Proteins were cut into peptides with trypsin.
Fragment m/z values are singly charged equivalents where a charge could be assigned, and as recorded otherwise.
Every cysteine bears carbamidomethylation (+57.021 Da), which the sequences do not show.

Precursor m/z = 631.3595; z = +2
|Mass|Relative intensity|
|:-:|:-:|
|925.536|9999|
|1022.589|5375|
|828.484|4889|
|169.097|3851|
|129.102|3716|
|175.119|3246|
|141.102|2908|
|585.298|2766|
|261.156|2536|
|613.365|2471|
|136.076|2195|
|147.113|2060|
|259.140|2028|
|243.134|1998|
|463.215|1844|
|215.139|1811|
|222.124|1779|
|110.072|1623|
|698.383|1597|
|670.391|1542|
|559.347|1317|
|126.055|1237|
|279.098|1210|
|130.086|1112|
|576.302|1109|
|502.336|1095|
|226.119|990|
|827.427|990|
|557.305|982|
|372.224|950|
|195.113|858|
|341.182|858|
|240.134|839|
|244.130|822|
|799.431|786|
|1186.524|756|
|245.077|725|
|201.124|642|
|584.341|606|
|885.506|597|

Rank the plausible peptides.
APAPPPTAPTTIK - confident, 99%

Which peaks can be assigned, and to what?
129.102 -> y1-H2O, 130.086 -> y1-NH3, 141.102 -> a2, 147.113 -> y1, 169.097 -> b2, 195.113 -> int(PP), 215.139 -> int(TI), 222.124 -> b3-H2O, 240.134 -> b3, 559.347 -> y5, 828.484 -> y8, 925.536 -> y9, 1022.589 -> y10

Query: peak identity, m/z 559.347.
The m/z 559.347 peak is y5, meaning the last 5 residues (PTTIK), charge 1+.

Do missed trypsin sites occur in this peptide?
There are none.

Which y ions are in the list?
y1, y5, y8, y9 and y10.